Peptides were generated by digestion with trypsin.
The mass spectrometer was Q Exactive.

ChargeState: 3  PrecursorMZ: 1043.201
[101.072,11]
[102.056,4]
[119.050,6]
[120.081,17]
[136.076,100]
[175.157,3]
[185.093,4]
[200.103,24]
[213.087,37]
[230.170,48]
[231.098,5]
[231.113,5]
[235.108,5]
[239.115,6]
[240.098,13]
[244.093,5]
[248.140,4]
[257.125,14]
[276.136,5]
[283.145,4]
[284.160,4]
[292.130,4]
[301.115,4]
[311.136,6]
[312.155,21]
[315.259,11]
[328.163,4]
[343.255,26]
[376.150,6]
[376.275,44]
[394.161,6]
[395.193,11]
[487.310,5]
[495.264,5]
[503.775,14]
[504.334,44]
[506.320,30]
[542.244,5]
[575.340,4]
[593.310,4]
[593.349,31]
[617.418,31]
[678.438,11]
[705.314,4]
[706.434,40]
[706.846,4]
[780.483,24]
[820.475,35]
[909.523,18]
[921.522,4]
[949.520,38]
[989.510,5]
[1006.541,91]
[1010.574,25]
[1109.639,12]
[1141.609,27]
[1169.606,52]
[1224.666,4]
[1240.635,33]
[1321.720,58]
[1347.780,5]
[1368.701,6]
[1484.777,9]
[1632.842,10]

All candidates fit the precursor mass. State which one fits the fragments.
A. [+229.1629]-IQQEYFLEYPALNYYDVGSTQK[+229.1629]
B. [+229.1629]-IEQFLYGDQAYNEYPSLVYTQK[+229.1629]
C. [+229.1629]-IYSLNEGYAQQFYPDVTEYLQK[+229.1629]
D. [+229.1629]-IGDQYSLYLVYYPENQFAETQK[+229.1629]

Candidate C: [+229.1629]-IYSLNEGYAQQFYPDVTEYLQK[+229.1629].

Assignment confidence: 99%
Peak identities: 101.072 (immonium Q), 102.056 (immonium E), 120.081 (immonium F), 136.076 (immonium Y), 185.093 (int PD-CO), 200.103 (int AQ), 213.087 (int PD), 230.170 (intact tag), 231.098 (int TE), 235.108 (int YA), 244.093 (int NE), 248.140 (int QF-CO), 257.125 (int QQ), 276.136 (int QF), 283.145 (int FY-CO), 292.130 (int GYA), 301.115 (int NEG), 311.136 (int FY), 312.155 (int PDV), 315.259 (a1+), 328.163 (int AQQ), 343.255 (b1+), 376.150 (int YPD), 376.275 (y1+), 394.161 (int TEY), 487.310 (y2-NH3+), 504.334 (y2+), 506.320 (b2+), 542.244 (int PDVTE), 575.340 (b3-H2O+), 593.349 (b3+), 617.418 (y3+), 678.438 (a4+), 705.314 (int PDVTEY), 706.434 (b4+), 780.483 (y4+), 820.475 (b5+), 909.523 (y5+), 921.522 (a6+), 949.520 (b6+), 989.510 (b7-NH3+), 1006.541 (b7+), 1010.574 (y6+), 1109.639 (y7+), 1141.609 (a8+), 1169.606 (b8+), 1224.666 (y8+), 1240.635 (b9+), 1321.720 (y9+), 1368.701 (b10+), 1484.777 (y10+)